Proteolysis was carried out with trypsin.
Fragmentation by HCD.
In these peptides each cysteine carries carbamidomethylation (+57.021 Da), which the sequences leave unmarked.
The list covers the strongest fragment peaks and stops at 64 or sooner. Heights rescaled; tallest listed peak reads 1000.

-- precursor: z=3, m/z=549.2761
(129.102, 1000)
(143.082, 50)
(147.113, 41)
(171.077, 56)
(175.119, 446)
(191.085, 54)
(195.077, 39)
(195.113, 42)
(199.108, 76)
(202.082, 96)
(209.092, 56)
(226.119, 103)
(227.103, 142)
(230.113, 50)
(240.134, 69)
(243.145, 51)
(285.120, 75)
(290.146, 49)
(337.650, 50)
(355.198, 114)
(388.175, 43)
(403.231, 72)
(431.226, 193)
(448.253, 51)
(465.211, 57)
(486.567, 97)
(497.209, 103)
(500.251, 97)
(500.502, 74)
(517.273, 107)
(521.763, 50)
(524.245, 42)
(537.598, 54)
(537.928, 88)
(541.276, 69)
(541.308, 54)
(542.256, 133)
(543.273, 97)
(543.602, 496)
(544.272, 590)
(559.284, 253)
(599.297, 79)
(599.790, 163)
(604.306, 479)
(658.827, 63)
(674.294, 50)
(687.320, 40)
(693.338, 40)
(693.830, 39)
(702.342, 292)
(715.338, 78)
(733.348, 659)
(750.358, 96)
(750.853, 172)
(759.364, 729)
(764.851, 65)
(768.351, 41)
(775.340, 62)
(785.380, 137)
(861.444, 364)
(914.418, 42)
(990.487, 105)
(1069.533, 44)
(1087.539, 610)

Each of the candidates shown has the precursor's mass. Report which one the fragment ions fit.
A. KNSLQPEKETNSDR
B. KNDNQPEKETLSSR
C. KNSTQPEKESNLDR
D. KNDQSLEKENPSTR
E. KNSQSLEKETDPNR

Option C. In terms of matched b and y ions, the counts are 6 for A, 5 for B, 18 for C, 4 for D and 5 for E.

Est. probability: 99%
Peak assignments: 175.119 -> y1, 290.146 -> y2, 403.231 -> y3, 517.273 -> y4, 604.306 -> y5, 733.348 -> y6, 861.444 -> y7, 990.487 -> y8, 1087.539 -> y9, 544.272 -> y9^2, 658.827 -> y11^2, 702.342 -> y12^2, 759.364 -> y13^2, 243.145 -> b2, 431.226 -> b4, 559.284 -> b5, 785.380 -> b7, 521.763 -> b9^2, 500.251 -> y4-NH3, 715.338 -> y6-H2O, 1069.533 -> y9-H2O, 599.297 -> y10-H2O^2, 599.790 -> y10-NH3^2, 693.338 -> y12-H2O^2, 693.830 -> y12-NH3^2, 750.358 -> y13-H2O^2, 750.853 -> y13-NH3^2, 226.119 -> b2-NH3, 541.276 -> b5-H2O, 542.256 -> b5-NH3, 768.351 -> b7-NH3, 543.273 -> p-H2O^3, 543.602 -> p-NH3^3, 199.108 -> int. PE-CO, 202.082 -> int. NS, 209.092 -> int. PE-H2O, 227.103 -> int. PE, 230.113 -> int. TQ, 355.198 -> int. PEK